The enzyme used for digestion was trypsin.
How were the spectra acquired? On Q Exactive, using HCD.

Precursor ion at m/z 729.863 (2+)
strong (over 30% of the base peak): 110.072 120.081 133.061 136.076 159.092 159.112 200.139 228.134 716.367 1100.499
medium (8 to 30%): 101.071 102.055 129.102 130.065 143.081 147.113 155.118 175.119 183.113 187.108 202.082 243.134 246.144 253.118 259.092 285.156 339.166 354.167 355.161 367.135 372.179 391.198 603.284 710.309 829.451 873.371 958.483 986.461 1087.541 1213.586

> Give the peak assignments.
175.119 [y_1 +R] | 603.284 [y_5] | 716.367 [y_6 +L] | 829.451 [y_7 +I] | 1087.541 [y_9 +EE] | 259.092 [b_2 +EE] | 372.179 [b_3 +L] | 354.167 [b_3-H2O] | 102.055 [a_1]

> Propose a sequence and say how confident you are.
EELEEILAENNR
How sure: high

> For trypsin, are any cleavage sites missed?
Zero missed sites.